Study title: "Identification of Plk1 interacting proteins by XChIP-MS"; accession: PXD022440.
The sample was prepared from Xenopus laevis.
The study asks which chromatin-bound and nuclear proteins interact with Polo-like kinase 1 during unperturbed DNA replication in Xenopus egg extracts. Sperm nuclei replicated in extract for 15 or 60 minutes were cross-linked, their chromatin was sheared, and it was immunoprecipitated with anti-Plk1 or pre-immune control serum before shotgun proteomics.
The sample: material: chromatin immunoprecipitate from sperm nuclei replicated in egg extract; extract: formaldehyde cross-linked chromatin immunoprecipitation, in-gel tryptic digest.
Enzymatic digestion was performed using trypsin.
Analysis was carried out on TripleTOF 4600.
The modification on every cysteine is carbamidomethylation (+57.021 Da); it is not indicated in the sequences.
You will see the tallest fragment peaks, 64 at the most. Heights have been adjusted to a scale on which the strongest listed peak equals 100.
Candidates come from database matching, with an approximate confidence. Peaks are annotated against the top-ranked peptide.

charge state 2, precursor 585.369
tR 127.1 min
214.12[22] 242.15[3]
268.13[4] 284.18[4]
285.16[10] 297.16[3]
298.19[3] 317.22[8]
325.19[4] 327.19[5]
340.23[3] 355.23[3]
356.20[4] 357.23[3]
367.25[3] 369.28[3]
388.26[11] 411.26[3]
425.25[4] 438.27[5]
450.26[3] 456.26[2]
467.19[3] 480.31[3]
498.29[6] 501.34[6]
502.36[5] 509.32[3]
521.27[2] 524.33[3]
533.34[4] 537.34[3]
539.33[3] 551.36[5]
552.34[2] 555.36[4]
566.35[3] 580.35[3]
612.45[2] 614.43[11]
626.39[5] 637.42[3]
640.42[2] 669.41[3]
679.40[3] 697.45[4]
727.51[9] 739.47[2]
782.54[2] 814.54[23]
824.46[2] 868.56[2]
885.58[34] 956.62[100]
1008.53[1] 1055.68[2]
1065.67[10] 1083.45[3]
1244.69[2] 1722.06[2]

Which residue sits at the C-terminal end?
Residue: lysine (K).

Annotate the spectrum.
y3 at 317.22 | y4 at 388.26 | y5 at 501.34 | y6 at 614.43 | y7 at 727.51 | y8 at 814.54 | y9 at 885.58 | y10 at 956.62 | y11 at 1055.68 | b2 at 214.12 | b3 at 285.16 | y9-NH3 at 868.56 | b3-NH3 at 268.13 | int(VAA) at 242.15

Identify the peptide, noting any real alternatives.
NVAASLLLAGLK
Conf.: almost certain, 99%

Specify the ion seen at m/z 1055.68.
The ion observed at m/z 1055.68 is y11. It represents the last 11 residues (VAASLLLAGLK), charge 1+.

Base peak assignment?
At m/z 956.62: y10, corresponding to the last 10 residues (AASLLLAGLK), charge 1+.

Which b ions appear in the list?
b2 and b3.

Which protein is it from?
Small ribosomal subunit protein mS27 (mrps27.L, A0A8J0VBR2), residues 204 to 215 (shared; other genes: 2).